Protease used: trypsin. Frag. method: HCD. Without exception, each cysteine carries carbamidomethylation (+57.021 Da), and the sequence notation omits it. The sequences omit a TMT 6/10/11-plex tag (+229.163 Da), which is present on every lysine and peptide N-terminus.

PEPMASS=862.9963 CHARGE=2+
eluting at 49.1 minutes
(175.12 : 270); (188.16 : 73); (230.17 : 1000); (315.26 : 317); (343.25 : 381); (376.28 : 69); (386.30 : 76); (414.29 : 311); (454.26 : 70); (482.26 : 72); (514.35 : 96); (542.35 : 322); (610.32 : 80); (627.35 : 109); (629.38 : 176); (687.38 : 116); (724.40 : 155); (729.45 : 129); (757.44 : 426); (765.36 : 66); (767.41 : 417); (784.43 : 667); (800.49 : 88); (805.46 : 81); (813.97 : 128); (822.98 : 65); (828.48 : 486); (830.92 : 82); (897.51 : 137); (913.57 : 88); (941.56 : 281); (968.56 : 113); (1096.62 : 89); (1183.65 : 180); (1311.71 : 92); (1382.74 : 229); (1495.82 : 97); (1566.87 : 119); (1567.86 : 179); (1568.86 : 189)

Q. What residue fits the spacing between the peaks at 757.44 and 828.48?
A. Gap 71.04: alanine (A), residue mass 71.04.

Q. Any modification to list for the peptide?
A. Modifications to report: none.

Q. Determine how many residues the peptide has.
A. 14 amino acid residues.

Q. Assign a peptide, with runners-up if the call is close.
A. LAQSQALPPSSLQR
Probability correct: 99%

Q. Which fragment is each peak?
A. 175.12: y(1); 230.17: tag ion; 315.26: a(1); 343.25: b(1); 386.30: a(2); 414.29: b(2); 482.26: int(PPSSL); 514.35: a(3); 542.35: b(3); 610.32: int(PPSSLQ); 629.38: b(4); 687.38: y(6); 729.45: a(5); 757.44: b(5); 767.41: y(7)-NH3; 784.43: y(7); 800.49: a(6); 828.48: b(6); 897.51: y(8); 913.57: a(7); 941.56: b(7); 968.56: y(9); 1096.62: y(10); 1183.65: y(11); 1311.71: y(12); 1382.74: y(13)

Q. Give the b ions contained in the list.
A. b1, b2, b3, b4, b5, b6 and b7.

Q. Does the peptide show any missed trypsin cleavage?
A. No missed sites.

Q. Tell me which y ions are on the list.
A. y1, y6, y7, y8, y9, y10, y11, y12 and y13.